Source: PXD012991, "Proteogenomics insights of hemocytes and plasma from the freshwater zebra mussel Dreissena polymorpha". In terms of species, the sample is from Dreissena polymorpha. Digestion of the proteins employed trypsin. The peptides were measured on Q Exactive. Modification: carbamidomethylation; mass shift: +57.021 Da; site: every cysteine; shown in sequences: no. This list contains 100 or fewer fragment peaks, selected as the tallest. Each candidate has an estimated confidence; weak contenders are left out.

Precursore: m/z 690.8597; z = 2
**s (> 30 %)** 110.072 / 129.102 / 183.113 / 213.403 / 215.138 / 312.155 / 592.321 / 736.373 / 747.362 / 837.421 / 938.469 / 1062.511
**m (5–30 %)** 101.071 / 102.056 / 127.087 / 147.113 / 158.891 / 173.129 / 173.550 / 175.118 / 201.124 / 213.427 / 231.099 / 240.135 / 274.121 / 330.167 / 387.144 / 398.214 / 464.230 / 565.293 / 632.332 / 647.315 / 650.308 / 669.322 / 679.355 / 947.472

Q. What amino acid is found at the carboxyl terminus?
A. Lysine [K].

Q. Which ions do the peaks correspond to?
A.
* 147.113 = y1 +K
* 398.214 = y3 +HN
* 592.321 = y5 +PP
* 679.355 = y6 +S
* 736.373 = y7 +G
* 837.421 = y8 +T
* 938.469 = y9 +T
* 201.124 = b2 +VT
* 330.167 = b3 +E
* 129.102 = y1-18
* 183.113 = b2-18
* 312.155 = b3-18
* 173.129 = a2
* 215.138 = internal IT
* 231.099 = internal TE
* 102.056 = E immonium
* 110.072 = H immonium

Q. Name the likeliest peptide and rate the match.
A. VTEITTGSPPHNK (secure, 99%)

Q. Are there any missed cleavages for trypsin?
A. Zero.

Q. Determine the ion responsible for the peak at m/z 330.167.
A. The m/z 330.167 peak is b3, meaning the first 3 residues (VTE), charge 1+.

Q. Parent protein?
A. Pyruvate carboxyltransferase domain-containing protein (DPMN_042806, A0A9D4CZA3), residues 317 to 329.

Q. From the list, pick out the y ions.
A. y1, y3, y5, y6, y7, y8 and y9.